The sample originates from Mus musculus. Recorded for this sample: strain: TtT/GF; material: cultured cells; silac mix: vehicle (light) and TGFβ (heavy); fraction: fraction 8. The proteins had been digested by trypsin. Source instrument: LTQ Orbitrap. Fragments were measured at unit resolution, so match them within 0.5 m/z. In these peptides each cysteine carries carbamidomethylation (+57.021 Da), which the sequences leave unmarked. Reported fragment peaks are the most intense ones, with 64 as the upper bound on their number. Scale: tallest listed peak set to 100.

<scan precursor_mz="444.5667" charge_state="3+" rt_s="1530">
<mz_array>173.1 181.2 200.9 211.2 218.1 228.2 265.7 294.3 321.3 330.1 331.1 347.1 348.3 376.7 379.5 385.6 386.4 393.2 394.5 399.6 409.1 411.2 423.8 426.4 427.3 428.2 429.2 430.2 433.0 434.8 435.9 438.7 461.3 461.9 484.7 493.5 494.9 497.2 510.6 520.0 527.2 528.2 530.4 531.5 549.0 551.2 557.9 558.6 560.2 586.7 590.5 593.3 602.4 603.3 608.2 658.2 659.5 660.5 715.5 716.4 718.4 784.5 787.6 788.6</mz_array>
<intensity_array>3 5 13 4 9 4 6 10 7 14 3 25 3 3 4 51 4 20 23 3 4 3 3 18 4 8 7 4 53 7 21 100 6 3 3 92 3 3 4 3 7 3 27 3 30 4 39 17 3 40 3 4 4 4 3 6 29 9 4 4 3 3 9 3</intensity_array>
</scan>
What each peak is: y1+ = 181.2; y2+ = 294.3; y4+ = 530.4; y5+ = 659.5; y6+ = 787.6; y6++ = 394.5; y8++ = 493.5; y9++ = 557.9; y10++ = 586.7; b2+ = 218.1; b3+ = 347.1; y9-H2O++ = 549.0; b4-H2O+ = 428.2; y5++ or b3-NH3+ = 330.1; precursor-H2O+++ = 438.7; y4+ isotope = 531.5; y5+ isotope = 660.5; y6+ isotope = 788.6
Best match: CGEVVQEHVIR(+6) - confident, 99%
PTMs: a heavy SILAC label on R11
Calculated mass: 1330.6759 Da
Precursor mass error: +1.8 ppm
Cleavages seen: 8 of 10
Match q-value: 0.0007
Protein: Filamin-binding LIM protein 1 (Fblim1, Q71FD7)
Taxon: Mus musculus
Observed mass: 1330.678 Da